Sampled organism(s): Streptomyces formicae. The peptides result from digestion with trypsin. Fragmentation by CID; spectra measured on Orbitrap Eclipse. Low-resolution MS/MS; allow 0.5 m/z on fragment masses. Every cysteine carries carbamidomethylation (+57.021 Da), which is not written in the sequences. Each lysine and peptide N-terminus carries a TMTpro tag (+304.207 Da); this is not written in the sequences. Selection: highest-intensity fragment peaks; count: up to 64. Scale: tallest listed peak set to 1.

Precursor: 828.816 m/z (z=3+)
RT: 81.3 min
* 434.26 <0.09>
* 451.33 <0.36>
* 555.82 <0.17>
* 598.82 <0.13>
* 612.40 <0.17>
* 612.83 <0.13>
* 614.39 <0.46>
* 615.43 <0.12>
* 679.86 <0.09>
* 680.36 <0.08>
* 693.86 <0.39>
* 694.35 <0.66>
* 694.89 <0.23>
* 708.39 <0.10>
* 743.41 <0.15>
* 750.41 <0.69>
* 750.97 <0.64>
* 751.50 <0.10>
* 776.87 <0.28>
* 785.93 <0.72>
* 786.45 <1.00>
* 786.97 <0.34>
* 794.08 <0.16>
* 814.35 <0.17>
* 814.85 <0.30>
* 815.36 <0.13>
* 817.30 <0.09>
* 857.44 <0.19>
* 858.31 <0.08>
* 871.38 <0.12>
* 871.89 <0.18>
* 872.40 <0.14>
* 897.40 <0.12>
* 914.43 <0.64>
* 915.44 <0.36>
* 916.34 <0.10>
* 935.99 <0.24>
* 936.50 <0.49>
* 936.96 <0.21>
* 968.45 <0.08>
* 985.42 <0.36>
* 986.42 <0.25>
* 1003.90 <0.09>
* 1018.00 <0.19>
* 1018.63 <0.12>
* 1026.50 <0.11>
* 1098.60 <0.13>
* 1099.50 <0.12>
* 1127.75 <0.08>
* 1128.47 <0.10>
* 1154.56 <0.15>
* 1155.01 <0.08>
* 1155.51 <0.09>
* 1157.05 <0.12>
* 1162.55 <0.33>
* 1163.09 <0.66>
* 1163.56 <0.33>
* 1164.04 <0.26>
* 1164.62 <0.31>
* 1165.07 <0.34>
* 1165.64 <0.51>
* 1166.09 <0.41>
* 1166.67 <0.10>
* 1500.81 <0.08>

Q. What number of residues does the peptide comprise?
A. A total of 13 residues.

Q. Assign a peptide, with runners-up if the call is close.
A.
  EKPFLYLAGNEYK: high, 99%

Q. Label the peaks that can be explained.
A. 451.33 -> y1, 555.82 -> b4²⁺, 612.40 -> b5²⁺, 614.39 -> y2, 615.43 -> y2 isotope, 694.35 -> b6²⁺, 743.41 -> y3, 750.41 -> b7²⁺, 786.45 -> b8²⁺, 814.85 -> b9²⁺, 857.44 -> y4, 858.31 -> y4 isotope, 871.89 -> b10²⁺, 897.40 -> y5-NH3, 914.43 -> y5, 915.44 -> y5 isotope, 936.50 -> b11²⁺, 968.45 -> y6-NH3, 985.42 -> y6, 986.42 -> y6 isotope, 1026.50 -> y12²⁺, 1098.60 -> y7

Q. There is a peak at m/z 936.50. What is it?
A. You are looking at b11²⁺ at m/z 936.50, which corresponds to the first 11 residues (EKPFLYLAGNE), charge 2+.

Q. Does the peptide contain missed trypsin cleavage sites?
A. Missed sites: 0.

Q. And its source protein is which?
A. Putative secreted protein (KY5_0172, A0A291Q0G6), residues 247 to 259.